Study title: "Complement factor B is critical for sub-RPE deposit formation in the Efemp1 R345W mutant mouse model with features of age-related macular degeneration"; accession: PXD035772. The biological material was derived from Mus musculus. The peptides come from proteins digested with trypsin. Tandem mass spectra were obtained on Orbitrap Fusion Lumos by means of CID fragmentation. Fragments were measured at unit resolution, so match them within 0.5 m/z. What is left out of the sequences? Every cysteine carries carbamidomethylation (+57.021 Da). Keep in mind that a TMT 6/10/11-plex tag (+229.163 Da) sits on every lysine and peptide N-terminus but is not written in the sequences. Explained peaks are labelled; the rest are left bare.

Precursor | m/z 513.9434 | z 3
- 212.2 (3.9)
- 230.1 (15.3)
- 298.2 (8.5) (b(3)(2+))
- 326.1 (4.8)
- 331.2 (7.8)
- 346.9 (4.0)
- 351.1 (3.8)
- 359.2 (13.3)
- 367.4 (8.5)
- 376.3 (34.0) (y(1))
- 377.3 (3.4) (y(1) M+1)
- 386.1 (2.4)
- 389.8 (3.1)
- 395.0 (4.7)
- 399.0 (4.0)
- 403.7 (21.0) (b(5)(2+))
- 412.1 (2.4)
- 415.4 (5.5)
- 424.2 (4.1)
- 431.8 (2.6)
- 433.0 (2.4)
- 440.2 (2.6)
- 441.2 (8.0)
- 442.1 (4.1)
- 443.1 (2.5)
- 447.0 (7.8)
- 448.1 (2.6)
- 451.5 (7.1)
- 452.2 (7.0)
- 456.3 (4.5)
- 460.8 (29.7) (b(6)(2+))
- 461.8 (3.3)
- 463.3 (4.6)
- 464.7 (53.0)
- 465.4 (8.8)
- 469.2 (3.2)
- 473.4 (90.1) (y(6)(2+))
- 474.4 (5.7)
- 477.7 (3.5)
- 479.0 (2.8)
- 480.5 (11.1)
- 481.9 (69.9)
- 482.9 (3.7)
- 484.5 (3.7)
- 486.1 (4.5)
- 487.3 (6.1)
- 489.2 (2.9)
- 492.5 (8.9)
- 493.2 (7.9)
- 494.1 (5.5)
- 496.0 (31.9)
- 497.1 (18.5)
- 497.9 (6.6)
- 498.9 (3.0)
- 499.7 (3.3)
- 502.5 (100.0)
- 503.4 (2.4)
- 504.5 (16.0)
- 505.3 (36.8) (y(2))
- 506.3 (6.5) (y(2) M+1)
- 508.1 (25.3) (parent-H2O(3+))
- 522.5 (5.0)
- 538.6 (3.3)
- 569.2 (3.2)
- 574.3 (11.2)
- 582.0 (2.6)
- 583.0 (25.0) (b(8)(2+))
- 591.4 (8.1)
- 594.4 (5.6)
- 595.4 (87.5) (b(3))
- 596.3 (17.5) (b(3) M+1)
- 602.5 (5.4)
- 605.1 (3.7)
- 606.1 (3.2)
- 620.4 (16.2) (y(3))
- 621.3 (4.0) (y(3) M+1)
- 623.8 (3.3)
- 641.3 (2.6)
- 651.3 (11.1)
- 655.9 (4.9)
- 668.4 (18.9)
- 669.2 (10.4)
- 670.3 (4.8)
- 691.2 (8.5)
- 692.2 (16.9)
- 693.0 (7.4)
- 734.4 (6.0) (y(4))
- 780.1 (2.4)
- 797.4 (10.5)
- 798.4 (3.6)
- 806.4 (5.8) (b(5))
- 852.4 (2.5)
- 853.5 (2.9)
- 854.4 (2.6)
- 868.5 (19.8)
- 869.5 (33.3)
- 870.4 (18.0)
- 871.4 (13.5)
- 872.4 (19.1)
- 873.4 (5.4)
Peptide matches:
- HLDPNNDEK | almost certain
PTMs: only the fixed ones; Formula: C60[13C]8H108N16[15N]2O22; Error: -0.7 ppm; Backbone bonds with an ion: 5 of 8; From protein: Utrophin (Utrn, E9Q6R7); Position in protein: 1793-1801; Measured neutral mass: 1538.808 Da; Residues whose order the peaks leave open: H1-D3, P4-N5